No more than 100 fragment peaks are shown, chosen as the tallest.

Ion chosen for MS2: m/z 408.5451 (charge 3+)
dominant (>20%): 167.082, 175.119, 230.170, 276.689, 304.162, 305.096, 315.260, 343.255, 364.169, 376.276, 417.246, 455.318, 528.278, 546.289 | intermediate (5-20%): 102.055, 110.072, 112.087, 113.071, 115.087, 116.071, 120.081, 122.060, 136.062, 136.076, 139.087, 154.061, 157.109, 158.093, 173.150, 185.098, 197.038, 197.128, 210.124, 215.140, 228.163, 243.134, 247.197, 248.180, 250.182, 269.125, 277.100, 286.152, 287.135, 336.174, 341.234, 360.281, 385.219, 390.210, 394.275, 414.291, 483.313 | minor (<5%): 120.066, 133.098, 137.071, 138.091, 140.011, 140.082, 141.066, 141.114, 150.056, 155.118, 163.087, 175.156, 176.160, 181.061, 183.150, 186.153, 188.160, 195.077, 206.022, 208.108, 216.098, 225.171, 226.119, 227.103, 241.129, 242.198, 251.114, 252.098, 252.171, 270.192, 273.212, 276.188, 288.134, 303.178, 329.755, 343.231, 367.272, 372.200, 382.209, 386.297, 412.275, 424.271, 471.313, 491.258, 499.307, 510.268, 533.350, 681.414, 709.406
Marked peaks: immonium E = 102.055; immonium R-NH3 = 112.087; y1-H2O = 157.109; y1-NH3 = 158.093; y1 = 175.119; tag ion = 230.170; y2-H2O = 286.152; y2-NH3 = 287.135; y2-NH3 iso1 = 288.134; y2 = 304.162; a1 = 315.260; b1 = 343.255; a2 = 386.297; b2 = 414.291; y3 = 417.246; b3-H3PO4 = 483.313; y4-H2O = 528.278; y4 = 546.289; b5-H3PO4 = 709.406
Possible identities:
#1 (tmt)-LAS(ph)PELER	99%
Precursor error: -2.2 ppm | Matched intensity: 44%

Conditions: Species of origin: Homo sapiens. Recorded for this sample: strain: MCF-7; material: cells; mixed conditions: estrogen; estrogen plus rapamycin. Acquired on Q Exactive.